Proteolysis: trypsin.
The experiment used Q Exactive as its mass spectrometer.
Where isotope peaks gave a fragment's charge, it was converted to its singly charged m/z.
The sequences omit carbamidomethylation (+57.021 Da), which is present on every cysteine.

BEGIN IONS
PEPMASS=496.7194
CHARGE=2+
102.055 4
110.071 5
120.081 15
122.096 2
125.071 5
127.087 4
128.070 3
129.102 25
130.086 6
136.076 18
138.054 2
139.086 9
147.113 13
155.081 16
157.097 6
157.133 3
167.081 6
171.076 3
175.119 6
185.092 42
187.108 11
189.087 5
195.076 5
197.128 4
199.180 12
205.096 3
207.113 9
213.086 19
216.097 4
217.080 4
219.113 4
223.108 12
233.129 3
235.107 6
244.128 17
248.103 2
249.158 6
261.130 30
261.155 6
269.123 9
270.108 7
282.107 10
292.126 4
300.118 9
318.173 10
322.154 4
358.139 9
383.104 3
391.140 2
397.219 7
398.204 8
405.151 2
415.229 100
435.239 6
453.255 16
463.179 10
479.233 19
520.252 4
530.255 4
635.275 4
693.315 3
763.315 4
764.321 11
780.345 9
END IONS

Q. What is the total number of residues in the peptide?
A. Length: 9 residues.

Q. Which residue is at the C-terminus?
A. It is lysine (K).

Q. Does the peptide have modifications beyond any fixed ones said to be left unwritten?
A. Yes, it has deamidation on N1.

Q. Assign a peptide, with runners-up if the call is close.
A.
1. N[+0.9840]PSYDPGNK, probability 0.99

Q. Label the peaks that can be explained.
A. {"127.087": "internal PG-CO", "129.102": "y1-H2O", "130.086": "y1-NH3", "136.076": "immonium Y", "147.113": "y1", "155.081": "internal PG", "185.092": "a2", "195.076": "b2-H2O", "213.086": "b2", "244.128": "y2-NH3", "261.155": "y2", "269.123": "internal PGN", "270.108": "internal DPG", "282.107": "b3-H2O", "300.118": "b3", "318.173": "y3", "397.219": "y4-H2O", "398.204": "y4-NH3", "415.229": "y4", "463.179": "b4", "530.255": "y5", "693.315": "y6", "763.315": "y7-NH3", "780.345": "y7"}

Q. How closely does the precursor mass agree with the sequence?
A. Calculation gives m/z 496.7196, hence an error of -0.4 ppm.

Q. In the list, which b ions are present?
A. b2, b3 and b4.

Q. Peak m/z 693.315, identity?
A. At m/z 693.315 the ion is y6, which denotes the last 6 residues (YDPGNK), charge 1+.

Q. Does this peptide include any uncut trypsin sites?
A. No site was missed.